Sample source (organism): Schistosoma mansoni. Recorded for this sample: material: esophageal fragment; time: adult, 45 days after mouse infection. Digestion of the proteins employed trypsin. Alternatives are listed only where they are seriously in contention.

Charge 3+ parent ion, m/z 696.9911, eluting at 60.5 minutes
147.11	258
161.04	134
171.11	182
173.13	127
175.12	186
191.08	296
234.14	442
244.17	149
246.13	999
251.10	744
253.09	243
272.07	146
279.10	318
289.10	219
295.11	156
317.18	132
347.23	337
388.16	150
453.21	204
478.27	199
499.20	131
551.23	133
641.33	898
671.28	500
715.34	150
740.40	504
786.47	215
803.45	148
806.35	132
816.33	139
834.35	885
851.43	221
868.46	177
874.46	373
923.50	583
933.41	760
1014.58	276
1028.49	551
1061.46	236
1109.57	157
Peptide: SMSIHDYVQC[Carbamidomethyl]QVYMLSK
ID confidence: 99%
Monoisotopic mass: 2087.9479 Da
Backbone bonds with an ion: 11 of 16
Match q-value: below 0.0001
Precursor neutral mass: 2087.951 Da
Residues whose order the peaks leave open: S1-D6
Peak annotations: 147.11 = y1, 191.08 = a2, 234.14 = y2, 251.10 = DY-CO internal, 253.09 = HD internal, 279.10 = DY internal, 289.10 = QC[Carbamidomethyl] internal, 295.11 = YM internal, 347.23 = y3, 388.16 = VQC[Carbamidomethyl] internal, 453.21 = SIHD internal, 478.27 = y4, 551.23 = YVQC[Carbamidomethyl] internal, 641.33 = y5, 671.28 = b6, 740.40 = y6, 806.35 = b13^2, 816.33 = b7-H2O, 834.35 = b7, 851.43 = y7-NH3, 868.46 = y7, 933.41 = b8, 1028.49 = y8, 1061.46 = b9